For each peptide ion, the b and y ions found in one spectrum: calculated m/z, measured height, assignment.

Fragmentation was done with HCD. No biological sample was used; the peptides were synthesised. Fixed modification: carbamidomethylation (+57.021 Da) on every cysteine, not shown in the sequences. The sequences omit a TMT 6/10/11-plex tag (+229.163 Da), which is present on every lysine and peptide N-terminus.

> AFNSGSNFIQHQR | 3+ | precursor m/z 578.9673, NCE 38
{175.119, 0.41} "y1"
{220.622, 0.15} "y3 2+"
{284.651, 0.02} "y4 2+"
{301.207, 0.28} "b1"
{303.178, 0.37} "y2"
{341.193, 0.05} "y5 2+"
{414.727, 0.05} "y6 2+"
{440.236, 0.58} "y3"
{448.276, 0.42} "b2"
{471.749, 0.02} "y7 2+"
{515.265, 0.02} "y8 2+"
{562.319, 0.57} "b3"
{568.295, 1.00} "y4"
{649.351, 0.21} "b4"
{681.379, 0.54} "y5"
{706.372, 0.35} "b5"
{793.404, 0.26} "b6"
{828.448, 0.21} "y6"
{907.447, 0.42} "b7"
{942.490, 0.10} "y7"
{1029.522, 0.04} "y8"
{1054.516, 0.08} "b8"

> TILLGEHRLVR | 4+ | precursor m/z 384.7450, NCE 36
{175.119, 0.33} "y1"
{272.190, 0.02} "y4 2+"
{274.187, 0.04} "y2"
{331.218, 0.78} "b1"
{340.719, 0.44} "y5 2+"
{387.271, 0.12} "y3"
{405.241, 0.03} "y6 2+"
{433.751, 0.67} "y7 2+"
{444.302, 1.00} "b2"
{490.293, 0.55} "y8 2+"
{546.835, 0.09} "y9 2+"
{557.386, 0.32} "b3"

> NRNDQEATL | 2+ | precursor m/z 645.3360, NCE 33
{132.102, 0.04} "y1"
{233.150, 0.22} "y2"
{304.187, 0.02} "y3"
{344.213, 0.02} "b1"
{365.196, 1.00} "b4 2+"
{429.225, 0.12} "b5 2+"
{493.746, 0.53} "b6 2+"
{500.314, 0.02} "b2"
{529.265, 0.60} "b7 2+"
{561.288, 0.08} "y5"
{579.789, 0.72} "b8 2+"
{729.384, 0.26} "b4"
{857.443, 0.02} "b5"
{946.459, 0.03} "y8"
{986.485, 0.07} "b6"
{1057.522, 0.11} "b7"
{1158.570, 0.02} "b8"

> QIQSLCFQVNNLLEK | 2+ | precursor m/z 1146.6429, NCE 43
{358.229, 1.00} "b1"
{376.276, 0.40} "y1"
{471.313, 0.37} "b2"
{505.318, 0.22} "y2"
{599.371, 0.37} "b3"
{618.402, 0.14} "y3"
{686.403, 0.28} "b4"
{731.486, 0.06} "y4"
{799.488, 0.16} "b5"
{845.529, 0.04} "y5"
{959.518, 0.15} "b6"
{1058.641, 0.02} "y7"
{1106.587, 0.04} "b7"
{1234.645, 0.04} "b8"
{1333.714, 0.02} "b9"

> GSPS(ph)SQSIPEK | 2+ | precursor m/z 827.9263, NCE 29
{287.192, 0.09} "b1"
{374.224, 0.43} "b2"
{376.276, 0.35} "y1"
{471.276, 0.04} "b3"
{505.318, 0.03} "y2"
{602.371, 1.00} "y3"
{715.455, 0.08} "y4"
{802.487, 0.10} "y5"
{1017.578, 0.11} "y7"
{1053.482, 0.04} "b8"

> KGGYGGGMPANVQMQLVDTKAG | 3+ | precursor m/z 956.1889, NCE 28
{504.334, 0.15} "y3"
{518.303, 0.07} "b7 2+"
{583.823, 0.59} "b8 2+"
{587.428, 0.07} "b1"
{605.382, 0.41} "y4"
{632.350, 0.04} "b9 2+"
{667.868, 0.30} "b10 2+"
{720.409, 0.59} "y5"
{724.890, 0.93} "b11 2+"
{774.424, 1.00} "b12 2+"
{819.477, 0.74} "y6"
{838.453, 1.00} "b13 2+"
{850.964, 0.37} "y14 2+"
{903.973, 0.59} "b14 2+"
{916.484, 0.04} "y15 2+"
{932.561, 0.52} "y7"
{968.003, 0.78} "b15 2+"
{1024.545, 0.48} "b16 2+"
{1035.599, 0.04} "b7"
{1060.620, 0.37} "y8"
{1074.079, 0.22} "b17 2+"
{1131.592, 0.15} "b18 2+"
{1166.639, 0.48} "b8"
{1191.661, 0.37} "y9"
{1319.719, 0.30} "y10"
{1334.729, 0.11} "b10"
{1418.787, 0.07} "y11"
{1448.772, 0.07} "b11"
{1547.840, 0.04} "b12"

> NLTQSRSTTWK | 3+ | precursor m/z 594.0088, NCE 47
{344.213, 1.00} "b1"
{376.276, 0.96} "y1"
{457.297, 0.66} "b2"
{465.272, 0.07} "b6 2+"
{508.788, 0.03} "b7 2+"
{558.345, 0.43} "b3"
{562.355, 0.56} "y2"
{611.841, 0.03} "y8 2+"
{662.365, 0.04} "y9 2+"
{663.403, 0.26} "y3"
{686.403, 0.26} "b4"
{718.907, 0.03} "y10 2+"
{764.450, 0.10} "y4"
{773.435, 0.11} "b5"
{851.482, 0.17} "y5"